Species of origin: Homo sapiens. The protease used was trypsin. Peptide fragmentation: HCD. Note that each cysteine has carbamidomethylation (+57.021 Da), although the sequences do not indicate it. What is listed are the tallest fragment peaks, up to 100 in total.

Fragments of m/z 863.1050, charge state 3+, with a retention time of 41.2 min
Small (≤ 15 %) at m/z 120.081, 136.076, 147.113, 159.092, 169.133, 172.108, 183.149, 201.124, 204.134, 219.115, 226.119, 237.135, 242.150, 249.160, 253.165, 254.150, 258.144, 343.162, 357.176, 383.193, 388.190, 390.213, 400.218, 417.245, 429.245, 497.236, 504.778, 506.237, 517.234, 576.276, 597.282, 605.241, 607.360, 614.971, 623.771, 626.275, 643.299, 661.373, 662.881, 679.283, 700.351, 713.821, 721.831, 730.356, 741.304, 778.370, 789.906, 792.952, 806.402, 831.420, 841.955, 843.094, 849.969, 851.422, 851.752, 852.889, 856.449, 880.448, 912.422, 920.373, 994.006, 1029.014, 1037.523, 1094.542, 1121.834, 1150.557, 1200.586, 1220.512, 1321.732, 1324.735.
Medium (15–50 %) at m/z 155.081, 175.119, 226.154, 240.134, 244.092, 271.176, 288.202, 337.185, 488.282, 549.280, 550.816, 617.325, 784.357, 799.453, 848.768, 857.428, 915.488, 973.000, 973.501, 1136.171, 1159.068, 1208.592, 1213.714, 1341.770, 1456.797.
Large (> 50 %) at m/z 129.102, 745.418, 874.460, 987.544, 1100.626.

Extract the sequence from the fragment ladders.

Precursor: m/z 863.1050; charge: 3+; neutral mass: 2586.293 Da.

Stepping through the y ions from the C-terminus, beginning from water plus a proton (19.018):
y1 175.119: +156.101 = R
y2 288.202: +113.083 = L/I
y3 417.245: +129.043 = E
y4 488.282: +71.037 = A
y5 617.325: +129.043 = E
y6 745.418: +128.093 = K
y7 874.460: +129.042 = E
y8 987.544: +113.084 = L/I
y9 1100.626: +113.082 = L/I
y10 1213.714: +113.088 = L/I
y11 1341.770: +128.056 = Q
y12 1456.797: +115.027 = D
Beyond the last y ion, up to the whole peptide (MH+): 1130.50 = an unassigned stretch

Series: b; read from: N-terminus; start: a proton (1.007):
b1 172.108: +171.101 = K with the terminal +43.01
b2 271.176: +99.068 = V
b3 400.218: +129.042 = E
b5 643.299: +243.081 = perhaps D + Q, or E + N, or G + W (order unknown)

Joining the ladders at b 643.299 and y 1456.797: 488.21 = an unassigned stretch

Combined: [+43.0058]-KVE[243.081 Da][488.21 Da]DQLLLEKEAELR. These steps give only the mass of each gap. Any L could be I.

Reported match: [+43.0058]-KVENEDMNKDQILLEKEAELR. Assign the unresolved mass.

The gap of 243.081 is NE, calculated 243.086.
The gap of 488.21 is DMNK, calculated 488.205.
Its calculated mass is 2586.296 Da, and the precursor gives 2586.293.

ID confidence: confident, 99%
Assigned peaks: 172.11: b1 | 175.12: y1 | 240.13: int EK-H2O | 242.15: int QI | 244.09: int EN | 253.17: b2-H2O | 254.15: b2-NH3 | 258.14: int EK | 271.18: b2 | 288.20: y2 | 343.16: int VEN | 357.18: int DQI | 383.19: b3-NH3 | 400.22: b3 | 417.25: y3 | 488.28: y4 | 497.24: b4-NH3 | 550.82: y9^2 | 607.36: y10^2 | 617.33: y5 | 623.77: b10^2 | 626.28: b5-NH3 | 643.30: b5 | 662.88: y11-NH3^2 | 679.28: b11-NH3^2 | 741.30: b6-NH3 | 745.42: y6 | 792.95: y13^2 | 849.97: y14^2 | 856.45: y7-H2O | 857.43: b14^2 | 874.46: y7 | 915.49: y15^2 | 973.00: y16^2 | 973.50: y16^2 isotope | 987.54: y8 | 1029.01: y17-NH3^2 | 1037.52: y17^2 | 1094.54: y18^2 | 1100.63: y9 | 1150.56: b19^2 | 1159.07: y19^2 | 1208.59: y20^2 | 1213.71: y10 | 1324.74: y11-NH3 | 1341.77: y11 | 1456.80: y12